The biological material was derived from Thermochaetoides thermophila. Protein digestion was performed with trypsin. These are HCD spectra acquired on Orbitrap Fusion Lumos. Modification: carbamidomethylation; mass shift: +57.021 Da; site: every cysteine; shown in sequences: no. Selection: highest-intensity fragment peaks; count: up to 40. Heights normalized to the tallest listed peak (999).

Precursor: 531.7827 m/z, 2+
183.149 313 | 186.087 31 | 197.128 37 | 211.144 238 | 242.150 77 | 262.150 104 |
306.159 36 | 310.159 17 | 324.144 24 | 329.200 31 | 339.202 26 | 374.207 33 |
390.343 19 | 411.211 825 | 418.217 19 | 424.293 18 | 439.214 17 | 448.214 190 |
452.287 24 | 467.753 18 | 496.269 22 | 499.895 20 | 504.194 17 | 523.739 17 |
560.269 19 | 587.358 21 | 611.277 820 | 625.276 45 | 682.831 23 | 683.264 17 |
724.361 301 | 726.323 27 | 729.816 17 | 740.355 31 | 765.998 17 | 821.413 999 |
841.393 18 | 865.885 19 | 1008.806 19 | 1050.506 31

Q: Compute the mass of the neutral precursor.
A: 1061.551 Da, i.e. (m/z − 1.00728) × 2.

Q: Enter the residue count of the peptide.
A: Number of residues: 10.

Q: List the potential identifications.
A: AGLPLYGESR
Confidence: secure, 99%
Also possible: none

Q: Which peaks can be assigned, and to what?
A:
y2 262.150
y4 448.214
y5 611.277
y6 724.361
y7 821.413
y7^2+ 411.211
y8^2+ 467.753
b3 242.150
b4 339.202
b5 452.287
a5 424.293
internal-LP-28 183.149
internal-LP 211.144
internal-PLY 374.207
internal-PLYGE 560.269

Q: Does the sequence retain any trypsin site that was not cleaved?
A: Missed sites: 0.

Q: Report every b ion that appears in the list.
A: b3, b4 and b5.

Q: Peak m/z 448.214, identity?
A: The identity of the m/z 448.214 peak is y4: the last 4 residues (GESR), charge 1+.